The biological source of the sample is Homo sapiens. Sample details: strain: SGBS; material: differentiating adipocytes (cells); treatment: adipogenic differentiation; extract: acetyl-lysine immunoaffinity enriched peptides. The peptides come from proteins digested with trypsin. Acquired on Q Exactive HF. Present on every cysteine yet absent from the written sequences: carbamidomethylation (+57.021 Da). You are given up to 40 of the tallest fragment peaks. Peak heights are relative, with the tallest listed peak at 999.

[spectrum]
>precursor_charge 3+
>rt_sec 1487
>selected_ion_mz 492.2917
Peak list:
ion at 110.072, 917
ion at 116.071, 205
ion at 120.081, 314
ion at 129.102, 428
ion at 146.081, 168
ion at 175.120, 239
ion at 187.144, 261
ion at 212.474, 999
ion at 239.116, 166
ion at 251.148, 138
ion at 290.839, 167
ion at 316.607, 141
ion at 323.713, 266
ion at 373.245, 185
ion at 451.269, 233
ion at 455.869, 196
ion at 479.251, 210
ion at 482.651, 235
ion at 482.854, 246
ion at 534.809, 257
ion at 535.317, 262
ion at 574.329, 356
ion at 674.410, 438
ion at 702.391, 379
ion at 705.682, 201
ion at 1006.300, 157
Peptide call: HLRPGIVQSGGVVR
Estimated probability: 0.90
Mods: none | Chemical formula: C64H111N23O17 | Calculated mass: 1473.8528 Da | Protein: Basement membrane-specific heparan sulfate proteoglycan core protein (HSPG2, P98160) | Residues: 3528-3541 | Species: Homo sapiens | Cleavage: one end was not made by the enzyme
Peak annotations:
imm. H 110.072
y1 175.120
b2 251.148
b8++ 451.269
y11++ 534.809
y6 574.329
b6 674.410
y7 702.391